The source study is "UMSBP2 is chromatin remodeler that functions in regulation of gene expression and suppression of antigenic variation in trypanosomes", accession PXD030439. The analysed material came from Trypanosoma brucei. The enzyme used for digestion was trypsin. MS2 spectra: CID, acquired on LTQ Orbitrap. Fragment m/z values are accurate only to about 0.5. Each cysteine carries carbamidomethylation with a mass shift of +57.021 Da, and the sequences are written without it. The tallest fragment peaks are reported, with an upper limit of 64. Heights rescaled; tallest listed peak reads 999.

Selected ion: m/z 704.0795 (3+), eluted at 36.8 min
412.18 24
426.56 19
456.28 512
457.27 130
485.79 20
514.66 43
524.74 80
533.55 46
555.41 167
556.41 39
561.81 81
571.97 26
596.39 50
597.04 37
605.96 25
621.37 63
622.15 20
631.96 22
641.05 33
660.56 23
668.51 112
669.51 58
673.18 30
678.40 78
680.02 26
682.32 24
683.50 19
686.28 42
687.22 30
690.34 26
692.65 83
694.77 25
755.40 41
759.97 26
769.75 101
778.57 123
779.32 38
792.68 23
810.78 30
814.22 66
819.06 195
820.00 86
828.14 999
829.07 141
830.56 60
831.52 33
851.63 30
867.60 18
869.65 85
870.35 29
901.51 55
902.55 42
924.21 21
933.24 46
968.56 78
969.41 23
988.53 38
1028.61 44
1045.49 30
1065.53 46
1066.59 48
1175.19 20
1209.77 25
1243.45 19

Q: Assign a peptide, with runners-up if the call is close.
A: AAPHAIVGIASGPVNSLVPLAR
Assignment confidence: firm, 99%

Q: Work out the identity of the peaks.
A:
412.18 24 ?
426.56 19 ?
456.28 512 y4
457.27 130 y4 isotope
485.79 20 ?
514.66 43 ?
524.74 80 ?
533.55 46 ?
555.41 167 y5
556.41 39 y5 isotope
561.81 81 y11 2+
571.97 26 b13 2+
596.39 50 ?
597.04 37 ?
605.96 25 ?
621.37 63 b14 2+
622.15 20 ?
631.96 22 ?
641.05 33 y13 2+
660.56 23 b7
668.51 112 y6
669.51 58 y6 isotope
673.18 30 ?
678.40 78 b15 2+
680.02 26 ?
682.32 24 ?
683.50 19 ?
686.28 42 ?
687.22 30 ?
690.34 26 ?
692.65 83 ?
694.77 25 ?
755.40 41 y7
759.97 26 ?
769.75 101 b17-H2O 2+
778.57 123 b17 2+
779.32 38 ?
792.68 23 ?
810.78 30 ?
814.22 66 ?
819.06 195 b18-H2O 2+
820.00 86 ?
828.14 999 b18 2+
829.07 141 ?
830.56 60 b9
831.52 33 b9 isotope
851.63 30 y8-H2O
867.60 18 ?
869.65 85 y8
870.35 29 ?
901.51 55 b10
902.55 42 ?
924.21 21 ?
933.24 46 b20 2+
968.56 78 ?
969.41 23 ?
988.53 38 b11
1028.61 44 ?
1045.49 30 b12
1065.53 46 ?
1066.59 48 ?
1175.19 20 ?
1209.77 25 y12
1243.45 19 ?

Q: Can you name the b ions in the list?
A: b7, b9, b10, b11, b12, b13, b14, b15, b17, b18 and b20.

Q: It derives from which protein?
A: malate dehydrogenase (Tb10.70.5120, Q38BZ0), residues 132 to 153.

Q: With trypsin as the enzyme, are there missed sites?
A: It has none.